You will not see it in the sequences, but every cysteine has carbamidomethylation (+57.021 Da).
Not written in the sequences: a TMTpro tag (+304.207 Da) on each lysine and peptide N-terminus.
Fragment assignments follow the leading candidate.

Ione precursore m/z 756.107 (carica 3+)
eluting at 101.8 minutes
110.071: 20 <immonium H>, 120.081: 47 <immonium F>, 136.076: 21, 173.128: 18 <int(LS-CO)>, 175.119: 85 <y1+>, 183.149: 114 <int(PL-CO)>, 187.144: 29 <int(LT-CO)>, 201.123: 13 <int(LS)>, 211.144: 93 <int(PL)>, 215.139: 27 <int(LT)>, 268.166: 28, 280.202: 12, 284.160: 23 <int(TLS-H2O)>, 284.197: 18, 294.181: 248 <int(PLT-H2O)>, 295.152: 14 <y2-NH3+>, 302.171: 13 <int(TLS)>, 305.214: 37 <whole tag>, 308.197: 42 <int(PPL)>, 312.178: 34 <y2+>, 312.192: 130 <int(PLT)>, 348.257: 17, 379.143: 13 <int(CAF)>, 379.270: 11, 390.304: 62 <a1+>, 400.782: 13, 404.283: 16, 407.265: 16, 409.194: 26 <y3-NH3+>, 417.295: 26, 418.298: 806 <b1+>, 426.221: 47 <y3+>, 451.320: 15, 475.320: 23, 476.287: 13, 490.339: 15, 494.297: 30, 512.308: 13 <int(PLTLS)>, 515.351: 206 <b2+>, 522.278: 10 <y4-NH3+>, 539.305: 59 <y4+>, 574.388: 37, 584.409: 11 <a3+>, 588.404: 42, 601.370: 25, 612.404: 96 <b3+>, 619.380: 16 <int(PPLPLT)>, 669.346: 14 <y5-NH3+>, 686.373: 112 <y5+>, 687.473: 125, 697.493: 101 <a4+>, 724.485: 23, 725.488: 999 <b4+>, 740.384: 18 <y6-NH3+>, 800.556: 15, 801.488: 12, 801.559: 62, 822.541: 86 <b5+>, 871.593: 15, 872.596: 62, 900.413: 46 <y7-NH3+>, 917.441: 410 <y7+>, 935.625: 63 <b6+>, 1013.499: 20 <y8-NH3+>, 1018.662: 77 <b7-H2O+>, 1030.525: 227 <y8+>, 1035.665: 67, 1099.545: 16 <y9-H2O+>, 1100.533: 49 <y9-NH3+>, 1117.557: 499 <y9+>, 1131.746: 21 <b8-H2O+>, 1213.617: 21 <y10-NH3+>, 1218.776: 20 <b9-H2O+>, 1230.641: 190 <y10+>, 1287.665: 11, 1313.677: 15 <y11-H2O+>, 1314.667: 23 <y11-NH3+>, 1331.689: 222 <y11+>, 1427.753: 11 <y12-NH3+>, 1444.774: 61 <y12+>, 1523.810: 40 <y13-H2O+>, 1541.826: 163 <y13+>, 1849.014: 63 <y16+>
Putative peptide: LPPLPLTLSLCAFLNHR
ID confidence: 99%
Other candidates: none
Modifications: only the fixed ones; Chemical formula: C99[13C]7H173N25[15N]2O25S; Protein match: Mitochondrial import receptor subunit TOM40 homolog (Tomm40, Q75Q40); Organism: Rattus norvegicus; Stretches of unproven order: C11-A12

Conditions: The material is from Rattus norvegicus. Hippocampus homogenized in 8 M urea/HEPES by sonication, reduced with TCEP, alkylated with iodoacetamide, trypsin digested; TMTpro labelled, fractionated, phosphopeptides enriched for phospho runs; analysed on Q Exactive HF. Conditions of this sample: material: hippocampus; time: aged (70 weeks old at start); tmt mix: ethanol gavage and water gavage rats; fraction: 13. Protease: trypsin. Instrument for these spectra: Q Exactive HF.